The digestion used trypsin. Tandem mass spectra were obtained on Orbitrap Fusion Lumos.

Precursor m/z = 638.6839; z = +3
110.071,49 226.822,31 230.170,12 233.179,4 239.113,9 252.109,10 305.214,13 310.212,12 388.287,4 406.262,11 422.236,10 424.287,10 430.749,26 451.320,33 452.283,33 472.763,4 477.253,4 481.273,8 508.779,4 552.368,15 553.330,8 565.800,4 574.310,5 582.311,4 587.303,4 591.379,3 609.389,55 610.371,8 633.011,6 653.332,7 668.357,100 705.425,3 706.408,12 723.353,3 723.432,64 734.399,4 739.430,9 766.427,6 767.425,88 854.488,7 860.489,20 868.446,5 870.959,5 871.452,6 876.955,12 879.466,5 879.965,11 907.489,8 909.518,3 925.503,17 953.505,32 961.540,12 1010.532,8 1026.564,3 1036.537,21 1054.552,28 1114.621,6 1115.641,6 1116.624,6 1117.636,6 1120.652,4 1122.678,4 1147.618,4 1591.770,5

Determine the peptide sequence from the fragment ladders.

For the precursor at m/z 638.6839 in charge state 3+, the neutral mass is 1913.030 Da.

y fragments, read from the C-terminus, starting with one water and one proton (19.018):
y1 451.320: +432.302 = K(+304.21)
y2 552.368: +101.048 = T
y3 609.389: +57.021 = G
y4 723.432: +114.043 = N
y5 860.489: +137.057 = H
y6 961.540: +101.051 = T
y7 1147.618: +186.078 = W
What remains between the final y ion and the whole peptide (MH+)? 766.42 = residues not identified by this step

Here is the b series, read from the N-terminus and starting from a proton (1.007):
b1 406.262: +405.255 = T with the terminal +304.21
b2 553.330: +147.068 = F
b3 668.357: +115.027 = D
b4 767.425: +99.068 = V
b5 953.505: +186.080 = W
b6 1054.552: +101.047 = T

matched_peptide = (tmtpro)-TFDVWTHNGTK(tmtpro); calculated_mass = 1913.029 Da.

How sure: 99%
Fragment assignments:
* 668.357 = b3
* 767.425 = b4
* 723.432 = y4
* 609.389 = y3
* 110.071 = imm H
* 451.320 = y1
* 953.505 = b5
* 1054.552 = b6
* 430.749 = y5++
* 1036.537 = b6-H2O
* 860.489 = y5
* 925.503 = a5
* 552.368 = y2
* 305.214 = whole tag
* 706.408 = y4-NH3
* 961.540 = y6
* 406.262 = b1
* 252.109 = internal HN
* 422.236 = y5-NH3++
* 239.113 = internal TH
* 739.430 = a4
* 481.273 = y6++
* 553.330 = b2
* 653.332 = b8++
* 633.011 = precursor-NH3+++
* 574.310 = y7++
* 1147.618 = y7
* 472.763 = y6-NH3++
* 587.303 = b7-H2O++
* 565.800 = y7-NH3++
* 1026.564 = a6
* 723.353 = b10-H2O++
* 705.425 = y4-H2O
* 591.379 = y3-H2O